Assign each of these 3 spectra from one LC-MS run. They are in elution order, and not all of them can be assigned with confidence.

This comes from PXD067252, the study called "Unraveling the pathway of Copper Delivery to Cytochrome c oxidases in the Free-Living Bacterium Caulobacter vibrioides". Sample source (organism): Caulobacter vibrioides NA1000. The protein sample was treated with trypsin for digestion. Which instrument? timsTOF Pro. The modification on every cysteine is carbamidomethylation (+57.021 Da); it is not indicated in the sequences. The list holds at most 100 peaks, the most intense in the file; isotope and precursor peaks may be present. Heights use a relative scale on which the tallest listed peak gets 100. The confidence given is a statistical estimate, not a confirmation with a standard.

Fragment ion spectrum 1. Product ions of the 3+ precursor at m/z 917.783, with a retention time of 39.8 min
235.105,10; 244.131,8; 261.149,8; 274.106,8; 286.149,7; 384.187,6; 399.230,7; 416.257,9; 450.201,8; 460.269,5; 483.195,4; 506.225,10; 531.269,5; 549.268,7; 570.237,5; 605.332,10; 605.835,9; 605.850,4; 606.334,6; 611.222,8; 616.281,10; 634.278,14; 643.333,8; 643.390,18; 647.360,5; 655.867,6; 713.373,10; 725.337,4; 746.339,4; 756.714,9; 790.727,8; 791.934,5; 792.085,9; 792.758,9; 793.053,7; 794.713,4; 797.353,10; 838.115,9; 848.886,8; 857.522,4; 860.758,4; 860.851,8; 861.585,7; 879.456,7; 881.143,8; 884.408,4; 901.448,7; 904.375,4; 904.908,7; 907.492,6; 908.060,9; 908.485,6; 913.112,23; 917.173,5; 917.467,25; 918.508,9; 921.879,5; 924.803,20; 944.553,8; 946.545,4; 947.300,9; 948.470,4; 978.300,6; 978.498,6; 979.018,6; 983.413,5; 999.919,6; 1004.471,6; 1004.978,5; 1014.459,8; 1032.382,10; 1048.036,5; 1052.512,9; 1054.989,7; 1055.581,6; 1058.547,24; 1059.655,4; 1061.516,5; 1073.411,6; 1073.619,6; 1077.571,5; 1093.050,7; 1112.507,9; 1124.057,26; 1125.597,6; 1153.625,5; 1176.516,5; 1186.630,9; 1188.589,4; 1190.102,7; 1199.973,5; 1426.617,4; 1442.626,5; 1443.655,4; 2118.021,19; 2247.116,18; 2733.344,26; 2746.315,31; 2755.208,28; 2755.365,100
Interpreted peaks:
- 416.26: y3 +LQR
- 643.39: y5 +NL
- 857.52: y7 +TL
- 944.55: y8 +S
- 605.33: y10++ +HQ
- 655.87: y11++ +T
- 713.37: y12++ +D
- 506.23: b4
- 634.28: b5 +Q
- 797.35: b6 +Y
- 983.41: b8 +AD
- 1054.99: b18++
- 286.15: y2-NH3
- 399.23: y3-NH3
- 1055.58: y9-NH3
- 647.36: y11-NH3++
- 616.28: b5-H2O
- 483.20: b8-H2O++
- 235.11: a2
- 605.84: y10++ isotope
- 606.33: y10++ 2nd isotope
Assignment: DFDKQYADVMIDTHQSTLNLLQR
Match confidence: firm

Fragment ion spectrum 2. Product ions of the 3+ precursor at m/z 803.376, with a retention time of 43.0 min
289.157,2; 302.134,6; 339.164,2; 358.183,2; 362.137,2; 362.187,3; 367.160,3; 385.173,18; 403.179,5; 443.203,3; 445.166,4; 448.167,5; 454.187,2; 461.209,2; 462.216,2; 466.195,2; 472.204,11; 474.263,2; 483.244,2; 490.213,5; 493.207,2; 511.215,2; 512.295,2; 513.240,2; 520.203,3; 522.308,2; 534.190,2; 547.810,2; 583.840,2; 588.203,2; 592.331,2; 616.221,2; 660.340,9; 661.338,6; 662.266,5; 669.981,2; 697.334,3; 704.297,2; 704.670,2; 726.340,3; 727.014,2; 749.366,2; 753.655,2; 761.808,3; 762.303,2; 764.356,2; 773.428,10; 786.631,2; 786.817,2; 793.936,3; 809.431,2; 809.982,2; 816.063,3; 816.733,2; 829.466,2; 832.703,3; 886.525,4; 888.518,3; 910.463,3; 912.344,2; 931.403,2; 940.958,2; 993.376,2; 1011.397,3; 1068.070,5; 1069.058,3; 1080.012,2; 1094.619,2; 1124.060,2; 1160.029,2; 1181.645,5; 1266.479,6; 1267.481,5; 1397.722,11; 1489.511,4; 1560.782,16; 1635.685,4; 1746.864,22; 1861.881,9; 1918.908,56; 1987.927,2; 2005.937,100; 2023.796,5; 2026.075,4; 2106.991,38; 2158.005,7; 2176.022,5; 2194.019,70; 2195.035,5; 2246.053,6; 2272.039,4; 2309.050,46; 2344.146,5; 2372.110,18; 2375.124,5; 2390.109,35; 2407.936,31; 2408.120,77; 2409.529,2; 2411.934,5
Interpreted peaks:
- 474.26: y4
- 660.34: y5 +W
- 773.43: y6 +L
- 886.53: y7 +L
- 512.30: y8++ +H
- 1094.62: y9 +A
- 547.81: y9++
- 1181.65: y10 +S
- 1397.72: y12 +DT
- 1560.78: y13 +Y
- 1746.86: y14 +W
- 1861.88: y15 +D
- 1918.91: y16 +G
- 2005.94: y17 +S
- 2106.99: y18 +T
- 2194.02: y19 +S
- 2309.05: y20 +D
- 302.13: b3 +VDS
- 403.18: b4 +T
- 490.21: b5 +S
- 662.27: b7 +GD
- 1011.40: b9 +WY
- 761.81: b14++
- 1635.69: b15 +L
- 1987.93: y17-H2O
- 2176.02: y19-H2O
- 385.17: b4-H2O
- 472.20: b5-H2O
- 993.38: b9-H2O
- 2408.12: parent
- 661.34: y5 isotope
- 2195.04: y19 isotope
Assignment: VDSTSGDWYDTSAHLLWIGER
Match confidence: firm

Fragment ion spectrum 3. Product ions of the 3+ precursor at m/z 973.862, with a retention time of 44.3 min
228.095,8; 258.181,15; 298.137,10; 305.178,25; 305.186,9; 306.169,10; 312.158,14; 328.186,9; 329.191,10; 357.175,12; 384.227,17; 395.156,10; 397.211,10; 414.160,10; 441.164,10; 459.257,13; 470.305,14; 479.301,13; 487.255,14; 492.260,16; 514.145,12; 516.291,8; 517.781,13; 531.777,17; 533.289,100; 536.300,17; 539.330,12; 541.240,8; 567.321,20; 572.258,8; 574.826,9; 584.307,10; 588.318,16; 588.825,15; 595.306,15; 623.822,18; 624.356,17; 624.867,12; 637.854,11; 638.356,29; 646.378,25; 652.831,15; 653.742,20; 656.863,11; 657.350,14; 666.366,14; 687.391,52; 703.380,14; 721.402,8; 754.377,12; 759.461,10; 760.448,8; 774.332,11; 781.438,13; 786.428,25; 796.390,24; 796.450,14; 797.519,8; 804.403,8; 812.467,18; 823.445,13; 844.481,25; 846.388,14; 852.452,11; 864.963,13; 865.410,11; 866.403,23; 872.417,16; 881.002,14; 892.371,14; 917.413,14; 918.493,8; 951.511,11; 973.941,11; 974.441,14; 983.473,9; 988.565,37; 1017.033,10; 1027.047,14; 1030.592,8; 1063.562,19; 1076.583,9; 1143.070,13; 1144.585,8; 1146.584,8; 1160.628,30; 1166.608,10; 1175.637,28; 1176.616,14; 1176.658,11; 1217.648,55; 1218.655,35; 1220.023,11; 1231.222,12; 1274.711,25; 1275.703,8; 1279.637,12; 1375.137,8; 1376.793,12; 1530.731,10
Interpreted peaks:
- 305.19: y3 +SAK
- 533.29: y5 +EV
- 646.38: y6 +I
- 759.46: y7 +L
- 988.57: y9 +TQ
- 1160.63: y11 +GD
- 1217.65: y12 +G
- 823.45: y16++
- 796.45: b7
- 531.78: b9++ +HE
- 1175.64: b10 +I
- 588.32: b10++
- 1274.71: b11 +V
- 637.85: b11++
- 687.39: b12++ +V
- 1017.03: b19++
- 656.86: y13-H2O++
- 657.35: y13-NH3++
- 786.43: b14-H2O++
- 328.19: internal-VVE
- 357.18: internal-NEL
- 588.83: b10++ isotope
- 1218.66: y12 isotope
- 1275.70: b11 isotope
Assignment: VVNELLQHEIVVESLGGDTQLIEVSAK
Match confidence: tentative
Close rivals: VVNELLQHEIVVESLGGDTQIIEVSAK, tentative